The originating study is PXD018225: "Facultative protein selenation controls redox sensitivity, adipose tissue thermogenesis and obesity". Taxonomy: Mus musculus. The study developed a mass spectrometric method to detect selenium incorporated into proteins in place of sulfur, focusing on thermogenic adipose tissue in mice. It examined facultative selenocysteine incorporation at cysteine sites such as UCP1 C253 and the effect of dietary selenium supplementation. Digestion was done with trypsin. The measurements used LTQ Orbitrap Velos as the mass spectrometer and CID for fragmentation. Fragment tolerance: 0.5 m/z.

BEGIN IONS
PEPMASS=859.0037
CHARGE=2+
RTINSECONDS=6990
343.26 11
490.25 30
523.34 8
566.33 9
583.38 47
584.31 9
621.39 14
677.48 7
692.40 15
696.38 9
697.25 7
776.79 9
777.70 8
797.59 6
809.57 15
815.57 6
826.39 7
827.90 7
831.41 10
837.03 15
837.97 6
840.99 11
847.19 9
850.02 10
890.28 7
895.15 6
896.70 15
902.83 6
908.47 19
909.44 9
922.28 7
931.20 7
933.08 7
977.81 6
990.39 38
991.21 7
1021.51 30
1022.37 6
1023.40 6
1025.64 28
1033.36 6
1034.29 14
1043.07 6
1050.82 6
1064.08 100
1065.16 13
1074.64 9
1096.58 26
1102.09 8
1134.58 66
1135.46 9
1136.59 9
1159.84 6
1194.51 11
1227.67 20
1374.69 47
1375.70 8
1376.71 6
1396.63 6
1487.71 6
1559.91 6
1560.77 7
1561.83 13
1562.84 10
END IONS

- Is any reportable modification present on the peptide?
  Yes, namely a TMT 6/10/11-plex tag on the N-terminus.

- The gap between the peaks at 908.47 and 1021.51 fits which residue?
  gap=113.04; residue=leucine or isoleucine (L/I); residue mass=113.08

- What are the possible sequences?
  - [TMT6plex]-IFMASEILPPTLR - very strong, 99%

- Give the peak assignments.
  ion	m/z
b1	343.26
b2	490.25
y5-NH3	566.33
y5	583.38
y5 isotope	584.31
b3	621.39
b4	692.40
y6	696.38
y7	809.57
precursor-H2O(2+)	850.02
b6	908.47
b6 isotope	909.44
b7	1021.51
b7 isotope	1022.37
y9	1025.64
y10	1096.58
b8	1134.58
b8 isotope	1135.46
y11	1227.67
y12	1374.69
y12 isotope	1375.70

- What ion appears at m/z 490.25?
  m/z 490.25 is b2: the first 2 residues (IF), charge 1+.

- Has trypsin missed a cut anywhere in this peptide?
  None.